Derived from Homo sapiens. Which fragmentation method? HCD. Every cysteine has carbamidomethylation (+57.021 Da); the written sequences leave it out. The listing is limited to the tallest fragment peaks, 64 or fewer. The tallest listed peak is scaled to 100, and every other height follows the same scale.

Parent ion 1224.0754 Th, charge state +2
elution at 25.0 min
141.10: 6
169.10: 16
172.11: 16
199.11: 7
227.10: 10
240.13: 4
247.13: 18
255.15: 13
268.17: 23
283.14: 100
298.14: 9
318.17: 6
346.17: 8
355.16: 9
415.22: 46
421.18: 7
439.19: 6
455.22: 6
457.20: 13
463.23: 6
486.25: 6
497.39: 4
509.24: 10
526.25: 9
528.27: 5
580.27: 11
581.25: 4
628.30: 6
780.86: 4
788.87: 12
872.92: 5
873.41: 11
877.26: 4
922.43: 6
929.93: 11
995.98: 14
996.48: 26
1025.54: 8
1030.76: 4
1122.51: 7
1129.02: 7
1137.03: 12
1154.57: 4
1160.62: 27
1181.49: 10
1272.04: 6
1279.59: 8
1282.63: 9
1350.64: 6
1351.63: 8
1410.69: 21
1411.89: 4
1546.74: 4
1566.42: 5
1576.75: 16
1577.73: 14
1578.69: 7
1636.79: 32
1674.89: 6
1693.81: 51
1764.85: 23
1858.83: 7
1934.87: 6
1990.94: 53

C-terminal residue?
Glutamate (E).

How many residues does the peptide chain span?
Peptide length = 25 residues.

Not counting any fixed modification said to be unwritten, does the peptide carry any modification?
No, none.

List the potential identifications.
SSPGQPEAGPEGAQERPSQAAPAVE
ID confidence: 0.99
Alternative assignments: none close

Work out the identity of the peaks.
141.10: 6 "n/a"
169.10: 16 "n/a"
172.11: 16 "n/a"
199.11: 7 "n/a"
227.10: 10 "n/a"
240.13: 4 "internal AAP"
247.13: 18 "y2"
255.15: 13 "n/a"
268.17: 23 "internal PAV"
283.14: 100 "internal PGQ"
298.14: 9 "internal PEA"
318.17: 6 "y3"
346.17: 8 "n/a"
355.16: 9 "internal QPE"
415.22: 46 "y4"
421.18: 7 "n/a"
439.19: 6 "b5-H2O"
455.22: 6 "internal PSQAA"
457.20: 13 "b5"
463.23: 6 "n/a"
486.25: 6 "y5"
497.39: 4 "n/a"
509.24: 10 "internal PGQPE"
526.25: 9 "n/a"
528.27: 5 "n/a"
580.27: 11 "internal PGQPEA"
581.25: 4 "internal PEAGPE"
628.30: 6 "n/a"
780.86: 4 "b16-H2O^2"
788.87: 12 "n/a"
872.92: 5 "n/a"
873.41: 11 "n/a"
877.26: 4 "n/a"
922.43: 6 "n/a"
929.93: 11 "n/a"
995.98: 14 "y20^2"
996.48: 26 "y20^2+i"
1025.54: 8 "y10"
1030.76: 4 "n/a"
1122.51: 7 "n/a"
1129.02: 7 "n/a"
1137.03: 12 "y23^2"
1154.57: 4 "y11"
1160.62: 27 "n/a"
1181.49: 10 "n/a"
1272.04: 6 "n/a"
1279.59: 8 "n/a"
1282.63: 9 "y12"
1350.64: 6 "n/a"
1351.63: 8 "n/a"
1410.69: 21 "y14"
1411.89: 4 "n/a"
1546.74: 4 "n/a"
1566.42: 5 "n/a"
1576.75: 16 "n/a"
1577.73: 14 "n/a"
1578.69: 7 "b16"
1636.79: 32 "y16"
1674.89: 6 "n/a"
1693.81: 51 "y17"
1764.85: 23 "y18"
1858.83: 7 "n/a"
1934.87: 6 "n/a"
1990.94: 53 "y20"

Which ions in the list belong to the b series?
b5 and b16.